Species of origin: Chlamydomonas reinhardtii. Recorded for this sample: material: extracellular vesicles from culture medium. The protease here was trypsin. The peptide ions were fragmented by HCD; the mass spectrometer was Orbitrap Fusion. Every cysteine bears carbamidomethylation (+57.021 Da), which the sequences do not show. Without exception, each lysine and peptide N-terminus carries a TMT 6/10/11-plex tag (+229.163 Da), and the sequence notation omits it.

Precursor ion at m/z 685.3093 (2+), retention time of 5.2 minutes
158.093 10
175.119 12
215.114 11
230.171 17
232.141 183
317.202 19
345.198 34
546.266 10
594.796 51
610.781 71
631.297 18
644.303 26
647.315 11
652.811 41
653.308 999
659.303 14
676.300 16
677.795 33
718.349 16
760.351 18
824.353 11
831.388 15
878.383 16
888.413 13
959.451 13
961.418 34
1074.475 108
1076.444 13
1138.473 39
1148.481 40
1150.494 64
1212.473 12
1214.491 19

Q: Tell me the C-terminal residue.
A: Arginine (R)

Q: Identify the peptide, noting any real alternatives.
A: DM(ox)CATAGADGR
Estimated confidence: firm
Also possible: -

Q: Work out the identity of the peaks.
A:
158.093,y1-NH3
175.119,y1
215.114,y2-NH3
230.171,whole tag
232.141,y2
317.202,a1
345.198,b1
546.266,y6
647.315,y7
653.308,prec-CH4SO^2
659.303,b4-CH4SO
676.300,prec-H2O^2
718.349,y8
760.351,b5-CH4SO
824.353,b5
831.388,b6-CH4SO
878.383,y9
888.413,b7-CH4SO
959.451,b8-CH4SO
961.418,y10-CH4SO
1074.475,b9-CH4SO
1138.473,b9

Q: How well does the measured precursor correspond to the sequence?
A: By calculation the m/z is 685.3055, which means an error of +5.5 ppm.